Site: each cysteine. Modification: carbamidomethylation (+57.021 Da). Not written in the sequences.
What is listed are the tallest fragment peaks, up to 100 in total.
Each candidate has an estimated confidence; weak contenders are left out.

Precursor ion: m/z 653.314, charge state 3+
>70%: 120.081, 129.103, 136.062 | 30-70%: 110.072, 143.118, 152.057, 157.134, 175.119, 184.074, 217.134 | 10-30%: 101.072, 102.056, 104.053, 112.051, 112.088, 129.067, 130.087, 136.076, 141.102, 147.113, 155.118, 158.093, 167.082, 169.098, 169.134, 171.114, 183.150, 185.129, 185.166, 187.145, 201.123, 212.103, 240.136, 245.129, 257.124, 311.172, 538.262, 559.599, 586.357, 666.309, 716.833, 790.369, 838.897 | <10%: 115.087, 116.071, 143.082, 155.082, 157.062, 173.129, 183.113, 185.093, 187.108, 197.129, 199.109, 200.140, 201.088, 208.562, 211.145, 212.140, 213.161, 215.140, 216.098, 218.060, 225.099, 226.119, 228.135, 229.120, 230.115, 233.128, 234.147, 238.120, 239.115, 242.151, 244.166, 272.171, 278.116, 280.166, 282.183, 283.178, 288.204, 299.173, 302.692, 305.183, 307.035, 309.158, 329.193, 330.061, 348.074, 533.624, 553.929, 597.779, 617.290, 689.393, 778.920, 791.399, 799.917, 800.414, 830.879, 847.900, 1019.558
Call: GIQQITNMCSHLQNASR
Match confidence: low
Precursor neutral mass: 1956.920 Da
Fragment ions:
imm(Q) 101.07
imm(M) 104.05
imm(H) 110.07
imm(R-NH3) 112.09
a(2) 143.12
y(1)-NH3 158.09
b(2) 171.11
y(1) 175.12
y(2)-NH3 245.13
b(3) 299.17
y(14)^3+ 553.93

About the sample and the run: Source species: Neurospora crassa. Sample conditions: strain: FGSC 2489; genotype: wild type; medium: Vogel's salts, pre-grown on 2% sucrose; treatment: D-xylose; dose: 2 mM; time: 2 minute; extract: IMAC phosphopeptide enrichment. enzyme=trypsin. Instrument = Q Exactive.